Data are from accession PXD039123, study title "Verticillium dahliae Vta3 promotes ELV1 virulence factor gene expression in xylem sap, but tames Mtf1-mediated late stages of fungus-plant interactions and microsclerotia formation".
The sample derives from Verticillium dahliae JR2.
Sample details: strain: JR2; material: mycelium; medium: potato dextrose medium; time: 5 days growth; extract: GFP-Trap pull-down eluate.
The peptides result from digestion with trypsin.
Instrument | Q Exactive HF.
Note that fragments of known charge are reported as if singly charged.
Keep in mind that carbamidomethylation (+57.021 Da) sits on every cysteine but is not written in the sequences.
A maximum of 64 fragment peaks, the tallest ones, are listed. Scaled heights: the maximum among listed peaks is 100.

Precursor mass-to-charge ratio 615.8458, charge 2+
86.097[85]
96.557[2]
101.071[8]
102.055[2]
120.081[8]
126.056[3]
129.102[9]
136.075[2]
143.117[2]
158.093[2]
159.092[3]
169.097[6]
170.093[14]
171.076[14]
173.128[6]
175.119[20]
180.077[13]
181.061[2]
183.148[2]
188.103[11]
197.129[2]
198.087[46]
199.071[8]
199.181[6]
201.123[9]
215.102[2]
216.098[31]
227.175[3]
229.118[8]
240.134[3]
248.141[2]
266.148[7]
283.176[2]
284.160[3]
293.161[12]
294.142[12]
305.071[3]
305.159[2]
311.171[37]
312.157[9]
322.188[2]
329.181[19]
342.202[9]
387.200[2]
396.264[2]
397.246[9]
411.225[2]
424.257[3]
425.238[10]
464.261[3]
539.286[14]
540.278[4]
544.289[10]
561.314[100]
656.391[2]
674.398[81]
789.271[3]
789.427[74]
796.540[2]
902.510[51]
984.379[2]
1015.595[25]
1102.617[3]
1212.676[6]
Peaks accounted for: 561.314 y5, 86.097 imm(L/I), 674.398 y6, 789.427 y7, 902.510 y8, 198.087 b2-H2O, 311.171 b3-H2O, 216.098 b2, 1015.595 y9, 175.119 y1, 329.181 b3, 539.286 b5-H2O, 188.103 a2, 544.289 y5-NH3, 425.238 b4-NH3, 312.157 b3-NH3, 342.202 internal IID, 201.123 internal SI, 101.071 a1, 229.118 internal ID, 199.071 b2-NH3, 120.081 imm(F), 199.181 internal II-CO, 173.128 internal SI-CO, 169.097 internal PA, 464.261 y4, 424.257 b4-H2O, 1102.617 y10, 240.134 internal PAA, 227.175 internal II, 158.093 y1-NH3, 305.159 y2-NH3, 322.188 y2, 387.200 internal PAAF
Candidate: QSIIDLPAAFR (99%)
Modified residues: none; Elemental formula: C56H91N15O16; Theoretical neutral mass: 1229.6768 Da; Precursor error: +0.2 ppm; From protein: Clustered mitochondria protein homolog (CLU1, A0A444RVN0); Position in protein: 75-85